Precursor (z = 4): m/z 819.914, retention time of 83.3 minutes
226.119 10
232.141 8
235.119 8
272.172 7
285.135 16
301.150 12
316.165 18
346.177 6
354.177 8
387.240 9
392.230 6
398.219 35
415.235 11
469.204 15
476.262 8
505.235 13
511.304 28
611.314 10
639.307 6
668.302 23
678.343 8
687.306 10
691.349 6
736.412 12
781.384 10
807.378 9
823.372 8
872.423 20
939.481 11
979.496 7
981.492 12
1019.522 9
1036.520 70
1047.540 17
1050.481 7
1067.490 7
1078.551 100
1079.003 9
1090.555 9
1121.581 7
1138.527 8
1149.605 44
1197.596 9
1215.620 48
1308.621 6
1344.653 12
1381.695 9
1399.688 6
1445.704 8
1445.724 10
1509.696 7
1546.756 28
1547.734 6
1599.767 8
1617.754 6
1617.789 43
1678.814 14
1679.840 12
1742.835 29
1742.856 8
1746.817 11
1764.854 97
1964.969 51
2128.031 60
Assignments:
  232.14 y2
  505.24 y5
  668.30 y6
  781.38 y7
  981.49 y9
  1078.55 y10
  1215.62 y11
  1344.65 y12
  1445.70 y13
  1546.76 y14
  1617.79 y15
  1764.85 y16
  939.48 y17++
  1964.97 y18
  2128.03 y19
  285.14 b2
  398.22 b3
  511.30 b4
  736.41 b6
  979.50 b8
  1036.52 b9
  1149.61 b10
  1399.69 b12
  1197.60 y11-H2O
  1599.77 y15-H2O
  1381.70 b12-H2O
  691.35 b12-H2O++
  226.12 PQ internal
  235.12 HP internal
  354.18 PQQ internal
  469.20 PQQD internal
  639.31 PQQDGI internal
Hits:
  FHLLPQQDGIYSIFATTEHPSLIYGSEGR, confident
Chemical formula: C150H222N38O45
Monoisotopic mass: 3275.6251 Da
Explained intensity: 72%
Bonds covered: 21 of 28
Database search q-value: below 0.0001
Protein's organism: Sordaria macrospora
Observed mass: 3275.627 Da
Order not shown by the fragments: F1-H2, P5-Q6, Q7-D8, S21-L22, G25-E27, G28-R29
Further peaks fit a co-eluting peptide: SNVPAFVPHAEGLAM[Oxidation]LEAMGFPR/3 at m/z 819.74, with y2 272.17, b3 301.15, y4 476.26, y6 678.34, y7 807.38, y16 1742.84

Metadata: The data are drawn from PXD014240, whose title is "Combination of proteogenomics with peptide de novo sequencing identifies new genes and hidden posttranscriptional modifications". The sample originates from Sordaria macrospora. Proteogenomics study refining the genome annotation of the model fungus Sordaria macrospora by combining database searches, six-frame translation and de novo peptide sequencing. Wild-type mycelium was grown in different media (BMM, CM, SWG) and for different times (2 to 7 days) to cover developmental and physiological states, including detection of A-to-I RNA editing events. The sample: strain: R19027 (wild type); genotype: wild type; genome: PRJNA391581; material: mycelium; time: 7 days; medium: BMM liquid medium; method: trypsin digestion, pH 8. Digestion protease: trypsin.